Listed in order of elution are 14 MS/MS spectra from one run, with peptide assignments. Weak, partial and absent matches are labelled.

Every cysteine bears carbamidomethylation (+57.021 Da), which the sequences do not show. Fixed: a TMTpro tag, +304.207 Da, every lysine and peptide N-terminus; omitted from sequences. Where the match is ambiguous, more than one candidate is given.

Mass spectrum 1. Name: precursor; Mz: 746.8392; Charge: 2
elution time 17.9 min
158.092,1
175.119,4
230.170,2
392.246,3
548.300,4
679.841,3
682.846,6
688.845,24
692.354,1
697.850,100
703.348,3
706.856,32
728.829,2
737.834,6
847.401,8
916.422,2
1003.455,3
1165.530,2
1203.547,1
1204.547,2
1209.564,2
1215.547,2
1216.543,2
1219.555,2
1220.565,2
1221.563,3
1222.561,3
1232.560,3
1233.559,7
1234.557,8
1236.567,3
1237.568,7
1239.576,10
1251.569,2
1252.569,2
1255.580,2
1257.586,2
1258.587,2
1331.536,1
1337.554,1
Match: SSS(+79.97)GSGGGGTAGAR
P(correct): 0.65
Runners-up: SS(+79.97)SGSGGGGTAGAR 0.20
Same sequence; the site is what is uncertain.
Taxon: Homo sapiens | Neutral mass: 1491.664 Da
Fragment annotation, assuming the first: 158.092 (y1-NH3), 175.119 (y1), 392.246 (b1), 548.300 (b3-H3PO4), 692.354 (b5-H3PO4), 697.850 (precursor-H3PO4++), 703.348 (y9), 737.834 (precursor-H2O++), 847.401 (y11), 916.422 (y12-H3PO4), 1003.455 (y13-H3PO4), 1220.565 (b13-H3PO4), 1221.563 (b13-H3PO4 isotope), 1222.561 (b13-H3PO4 2nd isotope)

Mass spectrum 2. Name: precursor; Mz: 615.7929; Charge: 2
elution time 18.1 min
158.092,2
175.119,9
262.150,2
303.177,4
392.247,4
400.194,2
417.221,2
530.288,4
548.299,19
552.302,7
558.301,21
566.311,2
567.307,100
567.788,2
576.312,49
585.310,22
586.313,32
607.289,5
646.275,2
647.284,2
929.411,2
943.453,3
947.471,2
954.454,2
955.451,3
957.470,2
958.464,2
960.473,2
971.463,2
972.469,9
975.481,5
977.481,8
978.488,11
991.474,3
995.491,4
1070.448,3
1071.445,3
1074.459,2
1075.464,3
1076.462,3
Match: SSS(+79.97)PANQR
P(correct): 0.85
Runners-up: SS(+79.97)SPANQR 0.15
Same sequence; the site is what is uncertain.
Chemical formula: C40[13C]7H81N14[15N]2O20P | Taxon: Homo sapiens | Neutral mass: 1229.571 Da
Fragment annotation, assuming the first: 158.092 (y1-NH3), 175.119 (y1), 303.177 (y2), 392.247 (b1), 400.194 (y3-NH3), 417.221 (y3), 548.299 (b3-H3PO4), 585.310 (y5), 646.275 (b3)

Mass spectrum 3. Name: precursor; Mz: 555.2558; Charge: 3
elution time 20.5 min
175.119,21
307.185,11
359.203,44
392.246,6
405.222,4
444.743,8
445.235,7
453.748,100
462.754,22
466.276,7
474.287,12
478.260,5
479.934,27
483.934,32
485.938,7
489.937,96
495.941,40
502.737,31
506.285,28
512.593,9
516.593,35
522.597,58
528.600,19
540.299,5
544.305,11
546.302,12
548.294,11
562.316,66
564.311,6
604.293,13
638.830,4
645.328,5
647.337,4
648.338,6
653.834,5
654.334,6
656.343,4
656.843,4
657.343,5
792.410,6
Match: SST(+79.97)PPRQS(+79.97)PSR
P(correct): 0.85
Runners-up: SS(+79.97)TPPRQS(+79.97)PSR 0.15
Same sequence; the site is what is uncertain.
Chemical formula: C56[13C]7H109N19[15N]2O27P2 | Taxon: Homo sapiens | Neutral mass: 1662.746 Da
Fragment annotation, assuming the first: 175.119 (y1), 359.203 (y3), 392.246 (b1), 405.222 (y7-H3PO4++), 453.748 (y8-H3PO4++), 502.737 (y8++), 522.597 (precursor-H3PO4+++), 562.316 (b3-H3PO4), 604.293 (b8-H3PO4++)

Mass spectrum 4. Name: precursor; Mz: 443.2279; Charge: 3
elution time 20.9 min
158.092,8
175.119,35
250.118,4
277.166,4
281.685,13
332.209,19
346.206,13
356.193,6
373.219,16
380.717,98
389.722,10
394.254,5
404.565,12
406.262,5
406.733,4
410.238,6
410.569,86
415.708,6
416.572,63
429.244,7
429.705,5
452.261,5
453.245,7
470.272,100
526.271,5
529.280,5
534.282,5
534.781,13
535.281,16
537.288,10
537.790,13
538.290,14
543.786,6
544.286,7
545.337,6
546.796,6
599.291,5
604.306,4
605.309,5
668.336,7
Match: TRES(+79.97)PPTR
P(correct): 0.99
Chemical formula: C46[13C]7H92N15[15N]2O20P | Taxon: Homo sapiens | Neutral mass: 1326.662 Da
Fragment annotation: 158.092 (y1-NH3), 175.119 (y1), 281.685 (b2++), 346.206 (b3++), 356.193 (y3-NH3), 373.219 (y3), 380.717 (b4-H3PO4++), 406.262 (b1), 410.569 (precursor-H3PO4+++), 429.244 (b5-H3PO4++), 429.705 (b4++), 452.261 (y4-H2O), 453.245 (y4-NH3), 470.272 (y4), 545.337 (b2-NH3), 668.336 (y6-H3PO4)

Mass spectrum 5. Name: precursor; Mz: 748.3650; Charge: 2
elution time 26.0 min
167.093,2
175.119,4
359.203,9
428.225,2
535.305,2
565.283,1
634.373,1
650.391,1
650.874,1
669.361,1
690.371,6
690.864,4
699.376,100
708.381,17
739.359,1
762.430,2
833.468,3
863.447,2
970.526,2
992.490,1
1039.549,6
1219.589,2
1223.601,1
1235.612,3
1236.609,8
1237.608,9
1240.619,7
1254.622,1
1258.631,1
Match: TEVQAHS(+79.97)PSR
P(correct): 0.99
Chemical formula: C53[13C]7H100N17[15N]2O23P | Taxon: Homo sapiens | Neutral mass: 1494.715 Da
Fragment annotation: 175.119 (y1), 359.203 (y3), 428.225 (y4-H3PO4), 535.305 (b2), 565.283 (y5-H3PO4), 634.373 (b3), 699.376 (precursor-H3PO4++), 739.359 (precursor-H2O++), 762.430 (b4), 833.468 (b5), 863.447 (y8-H3PO4), 970.526 (b6), 992.490 (y9-H3PO4), 1039.549 (b7-H3PO4)

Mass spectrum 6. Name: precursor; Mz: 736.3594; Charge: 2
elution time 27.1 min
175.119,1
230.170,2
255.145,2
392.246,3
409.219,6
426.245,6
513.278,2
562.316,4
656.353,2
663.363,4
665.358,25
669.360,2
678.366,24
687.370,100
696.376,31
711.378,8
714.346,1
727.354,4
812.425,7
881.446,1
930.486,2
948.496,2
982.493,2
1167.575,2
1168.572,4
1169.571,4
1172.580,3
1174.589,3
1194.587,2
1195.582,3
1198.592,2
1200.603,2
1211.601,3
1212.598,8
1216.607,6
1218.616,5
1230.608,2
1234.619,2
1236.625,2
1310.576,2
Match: STS(+79.97)TPTSPGPR
P(correct): 0.80
Runners-up: ST(+79.97)STPTSPGPR 0.15
Same sequence; the site is what is uncertain.
Taxon: Homo sapiens | Neutral mass: 1470.704 Da
Fragment annotation, assuming the first: 175.119 (y1), 255.145 (y2-NH3), 392.246 (b1), 409.219 (y4-NH3), 426.245 (y4), 513.278 (y5), 562.316 (b3-H3PO4), 663.363 (b4-H3PO4), 687.370 (precursor-H3PO4++), 711.378 (y7), 727.354 (precursor-H2O++), 812.425 (y8), 881.446 (y9-H3PO4), 948.496 (b7-H3PO4), 982.493 (y10-H3PO4)

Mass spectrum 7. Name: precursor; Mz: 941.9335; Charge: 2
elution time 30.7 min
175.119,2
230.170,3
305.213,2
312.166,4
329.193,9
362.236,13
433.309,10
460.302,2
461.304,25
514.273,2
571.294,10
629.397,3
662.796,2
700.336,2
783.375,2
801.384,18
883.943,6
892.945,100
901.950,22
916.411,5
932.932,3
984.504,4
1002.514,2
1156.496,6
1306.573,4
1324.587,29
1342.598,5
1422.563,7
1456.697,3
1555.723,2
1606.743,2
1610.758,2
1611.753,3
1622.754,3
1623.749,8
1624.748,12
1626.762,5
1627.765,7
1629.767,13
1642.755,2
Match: GVPAGNS(+79.97)DTEGGQPGR
P(correct): 0.99
Chemical formula: C67[13C]7H121N22[15N]2O31P | Taxon: Homo sapiens | Neutral mass: 1881.852 Da
Fragment annotation: 175.119 (y1), 305.213 (whole tag), 312.166 (y3-NH3), 329.193 (y3), 362.236 (b1), 433.309 (a2), 461.304 (b2), 514.273 (y5), 571.294 (y6), 629.397 (b4), 662.796 (y14-H3PO4++), 700.336 (y7), 783.375 (y8-H2O), 801.384 (y8), 892.945 (precursor-H3PO4++), 916.411 (y9), 932.932 (precursor-H2O++), 984.504 (b8-H3PO4), 1156.496 (y12-H3PO4), 1324.587 (y14-H3PO4), 1422.563 (y14), 1456.697 (b13-H3PO4), 1610.758 (b15-H3PO4), 1611.753 (b15-H3PO4 isotope)

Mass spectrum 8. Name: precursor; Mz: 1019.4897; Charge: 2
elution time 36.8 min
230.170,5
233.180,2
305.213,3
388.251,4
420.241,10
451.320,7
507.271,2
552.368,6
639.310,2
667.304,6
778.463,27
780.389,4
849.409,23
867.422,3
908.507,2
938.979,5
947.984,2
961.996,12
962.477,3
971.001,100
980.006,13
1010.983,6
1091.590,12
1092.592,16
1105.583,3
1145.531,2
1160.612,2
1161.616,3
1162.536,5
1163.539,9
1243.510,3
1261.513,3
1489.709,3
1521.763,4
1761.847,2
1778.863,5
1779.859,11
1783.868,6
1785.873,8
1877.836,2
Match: DSCIS(+79.97)PSEPETK
P(correct): 0.95
Chemical formula: C70[13C]14H139N16[15N]4O33PS | Taxon: Homo sapiens | Neutral mass: 2036.965 Da
Fragment annotation: 305.213 (whole tag), 420.241 (b1), 451.320 (y1), 507.271 (b2), 552.368 (y2), 639.310 (a3), 667.304 (b3), 778.463 (y4), 780.389 (b4), 849.409 (b5-H3PO4), 1010.983 (precursor-NH3++), 1091.590 (y7), 1092.592 (y7 isotope), 1160.612 (y8-H3PO4), 1161.616 (y8-H3PO4 isotope), 1162.536 (b8-H3PO4)

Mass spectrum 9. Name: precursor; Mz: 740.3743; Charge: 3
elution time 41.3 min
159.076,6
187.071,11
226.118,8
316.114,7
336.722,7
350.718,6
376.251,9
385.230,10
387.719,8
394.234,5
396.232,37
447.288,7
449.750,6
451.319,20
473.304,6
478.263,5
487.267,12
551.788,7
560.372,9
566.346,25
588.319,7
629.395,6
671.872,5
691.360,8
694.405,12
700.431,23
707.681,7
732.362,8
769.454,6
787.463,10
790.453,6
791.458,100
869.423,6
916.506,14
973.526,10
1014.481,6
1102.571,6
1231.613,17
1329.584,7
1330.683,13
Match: AALS(+79.97)ASEGEEVPQDK
P(correct): 0.95
Chemical formula: C79[13C]14H154N19[15N]4O36P | Taxon: Homo sapiens | Neutral mass: 2218.101 Da
Fragment annotation: 159.076 (AS internal), 187.071 (EG internal), 226.118 (PQ internal), 316.114 (EGE internal), 376.251 (b1), 387.719 (y4-NH3++), 396.232 (y4++), 447.288 (b2), 451.319 (y1), 560.372 (b3), 566.346 (y2), 629.395 (b4-H3PO4), 694.405 (y3), 700.431 (b5-H3PO4), 787.463 (b6-H3PO4), 791.458 (y4), 916.506 (b7-H3PO4), 973.526 (b8-H3PO4), 1014.481 (b7), 1102.571 (b9-H3PO4), 1231.613 (b10-H3PO4), 1329.584 (b10), 1330.683 (b11-H3PO4)

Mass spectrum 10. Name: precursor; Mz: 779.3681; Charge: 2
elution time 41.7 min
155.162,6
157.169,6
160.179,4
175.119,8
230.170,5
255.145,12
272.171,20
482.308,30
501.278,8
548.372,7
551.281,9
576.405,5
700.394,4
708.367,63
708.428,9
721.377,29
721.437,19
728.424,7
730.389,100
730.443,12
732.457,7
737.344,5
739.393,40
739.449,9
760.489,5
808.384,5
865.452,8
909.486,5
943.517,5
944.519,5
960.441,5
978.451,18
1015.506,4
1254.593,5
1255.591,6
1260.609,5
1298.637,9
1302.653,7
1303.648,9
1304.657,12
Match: MDGEATS(+79.97)PLPR
P(correct): 0.90
Runners-up: MDGEAT(+79.97)SPLPR 0.05
Same sequence; the site is what is uncertain.
Chemical formula: C56[13C]7H106N15[15N]2O24PS | Taxon: Homo sapiens | Neutral mass: 1556.722 Da
Fragment annotation, assuming the first: 175.119 (y1), 255.145 (y2-NH3), 272.171 (y2), 482.308 (y4), 551.281 (b2), 737.344 (b4), 808.384 (b5), 909.486 (y9-H3PO4), 978.451 (b7-H3PO4)

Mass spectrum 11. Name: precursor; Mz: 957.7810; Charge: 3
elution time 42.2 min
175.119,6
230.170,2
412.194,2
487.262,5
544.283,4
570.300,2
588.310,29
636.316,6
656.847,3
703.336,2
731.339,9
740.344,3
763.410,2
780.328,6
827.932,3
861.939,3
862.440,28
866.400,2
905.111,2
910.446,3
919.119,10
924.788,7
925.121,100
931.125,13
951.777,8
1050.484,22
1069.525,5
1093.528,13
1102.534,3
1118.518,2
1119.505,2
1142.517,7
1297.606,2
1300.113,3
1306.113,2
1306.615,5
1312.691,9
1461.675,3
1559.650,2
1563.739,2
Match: ESDKEDGRES(+79.97)PSYDTPSQR
P(correct): 0.99
Chemical formula: C103[13C]14H186N29[15N]4O48P | Taxon: Homo sapiens | Neutral mass: 2870.321 Da
Fragment annotation: 175.119 (y1), 487.262 (y4), 570.300 (y5-H2O), 588.310 (y5), 636.316 (b3), 656.847 (b6++), 703.336 (y6), 731.339 (y13-H3PO4++), 763.410 (b8++), 780.328 (y13++), 827.932 (b9++), 862.440 (b10-H3PO4++), 866.400 (y7), 925.121 (precursor-H3PO4+++), 951.777 (precursor-H2O+++), 1050.484 (y9), 1069.525 (y16-H3PO4++), 1093.528 (b14-H3PO4++), 1118.518 (y16++), 1119.505 (y10-H3PO4), 1142.517 (b14++), 1300.113 (b18-H3PO4++), 1312.691 (b6), 1461.675 (y13-H3PO4), 1559.650 (y13)

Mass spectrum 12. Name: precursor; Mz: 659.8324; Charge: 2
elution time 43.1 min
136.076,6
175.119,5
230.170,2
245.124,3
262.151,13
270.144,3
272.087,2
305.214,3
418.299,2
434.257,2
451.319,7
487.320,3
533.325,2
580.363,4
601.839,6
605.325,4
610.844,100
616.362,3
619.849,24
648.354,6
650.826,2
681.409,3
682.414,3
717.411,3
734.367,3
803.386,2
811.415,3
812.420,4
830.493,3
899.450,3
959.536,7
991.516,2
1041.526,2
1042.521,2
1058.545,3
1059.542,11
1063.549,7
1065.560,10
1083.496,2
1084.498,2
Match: IS(+79.97)ETLESR
P(correct): 0.99
Chemical formula: C46[13C]7H93N12[15N]2O22P | Taxon: Homo sapiens | Neutral mass: 1317.650 Da
Fragment annotation: 175.119 (y1), 245.124 (y2-NH3), 262.151 (y2), 305.214 (whole tag), 418.299 (b1), 487.320 (b2-H3PO4), 605.325 (y5), 610.844 (precursor-H3PO4++), 616.362 (b3-H3PO4), 650.826 (precursor-H2O++), 717.411 (b4-H3PO4), 734.367 (y6), 803.386 (y7-H3PO4), 830.493 (b5-H3PO4), 959.536 (b6-H3PO4)

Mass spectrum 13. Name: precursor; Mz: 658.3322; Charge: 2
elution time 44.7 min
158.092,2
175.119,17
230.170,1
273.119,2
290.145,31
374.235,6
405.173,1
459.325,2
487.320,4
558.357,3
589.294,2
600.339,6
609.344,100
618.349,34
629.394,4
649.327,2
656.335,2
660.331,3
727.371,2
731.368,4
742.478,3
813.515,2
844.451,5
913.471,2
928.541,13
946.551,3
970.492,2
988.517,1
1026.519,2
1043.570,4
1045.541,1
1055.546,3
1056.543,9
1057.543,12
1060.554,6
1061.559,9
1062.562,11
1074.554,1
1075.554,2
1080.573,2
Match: S(+79.97)IAALADDR
P(correct): 0.99
Chemical formula: C46[13C]7H92N13[15N]2O21P | Taxon: Homo sapiens | Neutral mass: 1314.650 Da
Fragment annotation: 158.092 (y1-NH3), 175.119 (y1), 273.119 (y2-NH3), 290.145 (y2), 405.173 (y3), 487.320 (b2-H3PO4), 558.357 (b3-H3PO4), 589.294 (y5), 609.344 (precursor-H3PO4++), 629.394 (b4-H3PO4), 649.327 (precursor-H2O++), 656.335 (b3), 660.331 (y6), 727.371 (b4), 731.368 (y7), 742.478 (b5-H3PO4), 813.515 (b6-H3PO4), 844.451 (y8), 928.541 (b7-H3PO4), 1026.519 (b7), 1043.570 (b8-H3PO4)

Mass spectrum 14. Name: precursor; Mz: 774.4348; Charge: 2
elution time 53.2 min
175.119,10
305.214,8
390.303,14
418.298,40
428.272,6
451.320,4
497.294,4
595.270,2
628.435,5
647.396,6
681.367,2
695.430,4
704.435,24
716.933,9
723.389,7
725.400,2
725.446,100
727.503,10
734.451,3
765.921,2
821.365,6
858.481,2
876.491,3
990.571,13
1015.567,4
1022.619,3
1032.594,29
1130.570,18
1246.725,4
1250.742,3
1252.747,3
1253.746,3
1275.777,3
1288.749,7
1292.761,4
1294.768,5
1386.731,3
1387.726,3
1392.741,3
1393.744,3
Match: LPLVPES(+79.97)PRR
P(correct): 0.99
Chemical formula: C60[13C]7H116N17[15N]2O20P | Taxon: Homo sapiens | Neutral mass: 1546.855 Da
Fragment annotation: 175.119 (y1), 305.214 (whole tag), 390.303 (a1), 418.298 (b1), 428.272 (y3), 497.294 (y4-H3PO4), 595.270 (y4), 628.435 (b3), 723.389 (y6-H3PO4), 725.446 (precursor-H3PO4++), 727.503 (b4), 765.921 (precursor-NH3++), 821.365 (y6), 1022.619 (b7-H3PO4), 1032.594 (y9-H3PO4), 1130.570 (y9), 1275.777 (b9-H3PO4)

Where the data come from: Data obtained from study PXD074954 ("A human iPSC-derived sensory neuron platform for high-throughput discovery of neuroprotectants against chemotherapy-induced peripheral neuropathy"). Sample from Homo sapiens. Proteins were cut into peptides with trypsin. Tandem mass spectra were obtained on Orbitrap Ascend by means of HCD fragmentation.